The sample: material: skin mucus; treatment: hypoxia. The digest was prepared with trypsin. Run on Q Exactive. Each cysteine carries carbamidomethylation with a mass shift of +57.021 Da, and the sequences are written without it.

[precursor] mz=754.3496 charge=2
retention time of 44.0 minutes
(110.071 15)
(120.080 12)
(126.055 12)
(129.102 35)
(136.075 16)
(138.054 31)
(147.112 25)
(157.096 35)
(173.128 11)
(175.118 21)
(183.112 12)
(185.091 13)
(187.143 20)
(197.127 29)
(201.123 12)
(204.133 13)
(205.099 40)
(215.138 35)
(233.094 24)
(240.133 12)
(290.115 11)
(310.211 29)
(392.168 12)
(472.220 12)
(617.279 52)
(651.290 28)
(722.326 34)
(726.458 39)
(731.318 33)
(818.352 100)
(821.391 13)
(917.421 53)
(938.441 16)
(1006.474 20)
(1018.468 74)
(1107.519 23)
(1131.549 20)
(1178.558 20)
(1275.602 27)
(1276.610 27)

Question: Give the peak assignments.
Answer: 818.352 -> y7; 1018.468 -> y9; 917.421 -> y8; 617.279 -> y5; 205.099 -> a2; 215.138 -> internal LT; 731.318 -> y6; 197.127 -> internal LT-H2O; 1276.610 -> y12 M+1; 1275.602 -> y12; 233.094 -> b2; 175.118 -> y1; 187.143 -> internal LT-CO; 1131.549 -> y10; 183.112 -> internal SL-H2O; 392.168 -> y3; 201.123 -> internal SL; 472.220 -> b5-H2O; 290.115 -> b3; 173.128 -> internal SL-CO

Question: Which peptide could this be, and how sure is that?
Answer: TMGSLTVSNPQGCR, 0.99